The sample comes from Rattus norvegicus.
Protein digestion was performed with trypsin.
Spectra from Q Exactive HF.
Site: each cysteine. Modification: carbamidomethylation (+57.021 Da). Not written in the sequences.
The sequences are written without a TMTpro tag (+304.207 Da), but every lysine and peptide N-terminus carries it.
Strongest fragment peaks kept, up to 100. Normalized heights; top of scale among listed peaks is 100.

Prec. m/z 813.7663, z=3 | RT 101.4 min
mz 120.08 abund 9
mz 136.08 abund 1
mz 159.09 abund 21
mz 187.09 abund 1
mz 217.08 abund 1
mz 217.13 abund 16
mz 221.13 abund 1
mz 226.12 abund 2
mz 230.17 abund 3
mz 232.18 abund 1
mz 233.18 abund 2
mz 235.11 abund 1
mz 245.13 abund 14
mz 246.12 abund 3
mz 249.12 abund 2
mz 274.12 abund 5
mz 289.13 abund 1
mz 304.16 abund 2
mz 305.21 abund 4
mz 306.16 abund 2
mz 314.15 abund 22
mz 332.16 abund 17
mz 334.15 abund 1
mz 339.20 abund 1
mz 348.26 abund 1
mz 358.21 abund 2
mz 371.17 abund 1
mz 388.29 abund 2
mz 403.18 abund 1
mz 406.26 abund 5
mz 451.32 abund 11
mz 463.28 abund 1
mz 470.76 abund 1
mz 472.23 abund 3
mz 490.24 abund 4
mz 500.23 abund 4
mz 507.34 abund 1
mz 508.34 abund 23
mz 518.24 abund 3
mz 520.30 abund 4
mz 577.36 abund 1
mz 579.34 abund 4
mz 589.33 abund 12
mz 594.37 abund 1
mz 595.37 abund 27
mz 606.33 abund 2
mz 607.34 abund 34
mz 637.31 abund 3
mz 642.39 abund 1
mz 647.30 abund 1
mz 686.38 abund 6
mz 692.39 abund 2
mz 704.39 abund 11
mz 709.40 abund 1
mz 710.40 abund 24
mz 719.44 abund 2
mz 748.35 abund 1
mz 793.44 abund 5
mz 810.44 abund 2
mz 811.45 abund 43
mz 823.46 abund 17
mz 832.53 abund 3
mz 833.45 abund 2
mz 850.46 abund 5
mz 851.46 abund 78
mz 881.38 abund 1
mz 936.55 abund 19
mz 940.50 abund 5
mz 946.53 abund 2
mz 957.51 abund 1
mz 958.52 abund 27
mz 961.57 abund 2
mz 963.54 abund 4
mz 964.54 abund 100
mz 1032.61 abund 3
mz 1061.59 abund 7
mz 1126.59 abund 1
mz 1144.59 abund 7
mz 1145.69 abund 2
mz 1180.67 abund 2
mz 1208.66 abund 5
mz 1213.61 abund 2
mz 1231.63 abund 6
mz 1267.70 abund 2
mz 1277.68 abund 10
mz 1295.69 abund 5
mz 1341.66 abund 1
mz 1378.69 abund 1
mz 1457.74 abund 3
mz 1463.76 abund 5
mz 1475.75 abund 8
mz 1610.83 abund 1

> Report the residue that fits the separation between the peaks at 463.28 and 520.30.
The observed gap, 57.02, agrees with the residue mass of glycine (G), 57.02.

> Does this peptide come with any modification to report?
No modifications to list.

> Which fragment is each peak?
120.08: imm. F; 159.09: imm. W; 217.08: internal TD; 217.13: internal PF-28; 221.13: internal FT-28; 235.11: internal FS; 245.13: internal PF; 246.12: internal SW-28; 249.12: internal FT; 274.12: internal SW; 305.21: tag ion; 306.16: internal WF-28; 314.15: internal SPF-18; 332.16: internal SPF; 334.15: internal WF; 358.21: internal PFL; 406.26: b1; 451.32: y1; 463.28: b2; 470.76: y6-18^2+; 508.34: y2; 518.24: internal PFSW; 520.30: b3; 577.36: y3-18; 579.34: a4; 589.33: b4-18; 595.37: y3; 607.34: b4; 686.38: b5-18; 692.39: y4-18; 704.39: b5; 710.40: y4; 793.44: y5-18; 811.45: y5; 823.46: a6; 833.45: b6-18; 851.46: b6; 936.55: a7; 940.50: y6-18; 946.53: b7-18; 958.52: y6; 964.54: b7; 1061.59: b8; 1126.59: y7-18; 1144.59: y7; 1180.67: a9; 1208.66: b9; 1213.61: y8-18; 1231.63: y8; 1267.70: a10; 1277.68: b10-18; 1295.69: b10; 1378.69: y9; 1457.74: y10-18; 1463.76: b11-18; 1475.75: y10; 1610.83: b12-18

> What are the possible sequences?
TGGSPFLPFSWFTDSGK
Chance of being right: 0.99

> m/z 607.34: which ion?
Ion: b4. m/z: 607.34. Corresponds to the first 4 residues (TGGS), charge 1+.

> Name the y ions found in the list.
y1, y2, y3, y4, y5, y6, y7, y8, y9 and y10.

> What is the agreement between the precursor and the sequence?
The calculated m/z equals 813.7662; accordingly, the error equals +0.1 ppm.

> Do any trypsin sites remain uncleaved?
No missed cleavages.